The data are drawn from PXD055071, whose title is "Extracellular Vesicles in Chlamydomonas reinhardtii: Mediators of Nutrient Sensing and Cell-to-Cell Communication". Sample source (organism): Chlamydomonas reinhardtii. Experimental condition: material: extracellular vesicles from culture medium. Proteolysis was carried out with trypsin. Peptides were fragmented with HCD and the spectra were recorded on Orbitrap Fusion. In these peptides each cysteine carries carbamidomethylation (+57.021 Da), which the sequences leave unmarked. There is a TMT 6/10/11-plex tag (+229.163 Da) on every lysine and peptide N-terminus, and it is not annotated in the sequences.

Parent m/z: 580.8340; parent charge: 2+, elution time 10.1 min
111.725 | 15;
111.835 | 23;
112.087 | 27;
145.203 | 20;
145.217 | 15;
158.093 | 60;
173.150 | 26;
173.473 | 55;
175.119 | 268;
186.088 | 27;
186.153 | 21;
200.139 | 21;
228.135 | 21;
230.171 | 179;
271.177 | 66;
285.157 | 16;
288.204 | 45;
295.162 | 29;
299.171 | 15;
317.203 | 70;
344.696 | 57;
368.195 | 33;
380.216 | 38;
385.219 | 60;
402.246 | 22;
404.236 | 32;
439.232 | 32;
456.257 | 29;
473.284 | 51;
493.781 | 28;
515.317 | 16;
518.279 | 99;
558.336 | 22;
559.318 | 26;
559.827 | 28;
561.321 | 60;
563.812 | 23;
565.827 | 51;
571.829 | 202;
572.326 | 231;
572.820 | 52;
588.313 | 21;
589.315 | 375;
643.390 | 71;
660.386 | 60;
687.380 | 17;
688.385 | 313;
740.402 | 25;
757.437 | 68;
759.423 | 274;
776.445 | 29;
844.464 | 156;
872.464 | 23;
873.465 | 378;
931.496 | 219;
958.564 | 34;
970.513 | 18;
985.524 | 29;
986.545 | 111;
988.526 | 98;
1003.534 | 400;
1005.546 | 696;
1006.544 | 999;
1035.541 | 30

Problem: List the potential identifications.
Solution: SSNAVANLR
Conf.: very strong

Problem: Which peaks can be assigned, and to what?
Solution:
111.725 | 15 [unassigned];
111.835 | 23 [unassigned];
112.087 | 27 [imm. R-NH3];
145.203 | 20 [unassigned];
145.217 | 15 [unassigned];
158.093 | 60 [y1-NH3];
173.150 | 26 [unassigned];
173.473 | 55 [unassigned];
175.119 | 268 [y1];
186.088 | 27 [int(NA)];
186.153 | 21 [unassigned];
200.139 | 21 [int(NL-CO)];
228.135 | 21 [int(NL)];
230.171 | 179 [tag ion];
271.177 | 66 [y2-NH3];
285.157 | 16 [int(NAV)];
288.204 | 45 [y2];
295.162 | 29 [unassigned];
299.171 | 15 [int(ANL)];
317.203 | 70 [b1];
344.696 | 57 [unassigned];
368.195 | 33 [unassigned];
380.216 | 38 [unassigned];
385.219 | 60 [y3-NH3];
402.246 | 22 [y3];
404.236 | 32 [b2];
439.232 | 32 [unassigned];
456.257 | 29 [y4-NH3];
473.284 | 51 [y4];
493.781 | 28 [unassigned];
515.317 | 16 [unassigned];
518.279 | 99 [b3];
558.336 | 22 [unassigned];
559.318 | 26 [unassigned];
559.827 | 28 [unassigned];
561.321 | 60 [a4];
563.812 | 23 [unassigned];
565.827 | 51 [unassigned];
571.829 | 202 [precursor-H2O++];
572.326 | 231 [precursor-NH3++];
572.820 | 52 [unassigned];
588.313 | 21 [unassigned];
589.315 | 375 [b4];
643.390 | 71 [y6];
660.386 | 60 [a5];
687.380 | 17 [unassigned];
688.385 | 313 [b5];
740.402 | 25 [y7-NH3];
757.437 | 68 [y7];
759.423 | 274 [b6];
776.445 | 29 [unassigned];
844.464 | 156 [y8];
872.464 | 23 [unassigned];
873.465 | 378 [b7];
931.496 | 219 [unassigned];
958.564 | 34 [unassigned];
970.513 | 18 [unassigned];
985.524 | 29 [unassigned];
986.545 | 111 [b8];
988.526 | 98 [unassigned];
1003.534 | 400 [unassigned];
1005.546 | 696 [unassigned];
1006.544 | 999 [unassigned];
1035.541 | 30 [unassigned]

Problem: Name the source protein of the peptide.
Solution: Uncharacterized protein (CHLRE_02g090050v5, A0A2K3E167), residues 839 to 847.

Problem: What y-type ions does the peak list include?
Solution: y1, y2, y3, y4, y6, y7 and y8.

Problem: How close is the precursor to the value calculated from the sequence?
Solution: Theoretical m/z = 580.8329, thus error = +1.9 ppm.

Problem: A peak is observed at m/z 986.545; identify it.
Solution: Ion b8 is the peak at m/z 986.545: the first 8 residues (SSNAVANL), charge 1+.